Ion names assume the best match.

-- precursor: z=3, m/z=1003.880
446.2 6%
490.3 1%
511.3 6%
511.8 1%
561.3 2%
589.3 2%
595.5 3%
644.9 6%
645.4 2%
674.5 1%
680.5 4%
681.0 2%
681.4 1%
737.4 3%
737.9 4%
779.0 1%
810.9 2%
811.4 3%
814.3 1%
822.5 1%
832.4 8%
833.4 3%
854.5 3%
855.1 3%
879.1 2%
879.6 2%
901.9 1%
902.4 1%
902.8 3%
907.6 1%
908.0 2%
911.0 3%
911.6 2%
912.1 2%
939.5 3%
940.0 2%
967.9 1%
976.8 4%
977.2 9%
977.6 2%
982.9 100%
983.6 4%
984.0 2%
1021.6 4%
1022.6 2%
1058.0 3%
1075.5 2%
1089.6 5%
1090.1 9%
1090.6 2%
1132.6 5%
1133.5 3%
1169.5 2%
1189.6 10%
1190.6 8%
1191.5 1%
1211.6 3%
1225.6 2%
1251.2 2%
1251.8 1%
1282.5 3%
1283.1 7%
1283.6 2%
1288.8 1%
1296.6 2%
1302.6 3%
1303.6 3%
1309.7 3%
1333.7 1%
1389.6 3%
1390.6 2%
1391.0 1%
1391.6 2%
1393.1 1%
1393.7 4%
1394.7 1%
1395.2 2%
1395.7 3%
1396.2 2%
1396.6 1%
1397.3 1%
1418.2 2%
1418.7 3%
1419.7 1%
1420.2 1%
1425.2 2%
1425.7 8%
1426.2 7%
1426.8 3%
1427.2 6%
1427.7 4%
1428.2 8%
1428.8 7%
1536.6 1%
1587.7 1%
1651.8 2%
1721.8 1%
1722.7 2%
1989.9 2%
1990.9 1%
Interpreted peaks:
| m/z | ion |
|---|---|
| 446.2 | y4 |
| 832.4 | y8 |
| 1075.5 | y11 |
| 1132.6 | y12 |
| 1189.6 | y13 |
| 1302.6 | y14 |
| 1389.6 | y15 |
| 1721.8 | y18 |
| 1211.6 | y22(2+) |
| 589.3 | b3 |
| 1021.6 | b4 |
| 511.3 | b4(2+) |
| 644.9 | b7(2+) |
| 680.5 | b8(2+) |
| 737.4 | b9(2+) |
| 810.9 | b10(2+) |
| 854.5 | b11(2+) |
| 939.5 | b13(2+) |
| 1090.1 | b17(2+) |
| 833.4 | y8 13C |
| 1022.6 | b4 13C |
| 1133.5 | y12 13C |
| 1190.6 | y13 13C |
| 1303.6 | y14 13C |
| 1390.6 | y15 13C |
| 1722.7 | y18 13C |
Best hit: (tmtpro)-NAVK(tmtpro)PAVANM(ox)SLGGGADSALDTAVR
Confidence: confident
Explained intensity: 27%
Cleavages seen: 12 of 24

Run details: The sample is from Streptomyces formicae. Sample conditions: material: whole-cell biomass; medium: SFM agar; time: 5 days growth. Protease for the digest: trypsin. Measured on Orbitrap Eclipse (CID). Low-resolution MS/MS; allow 0.5 m/z on fragment masses.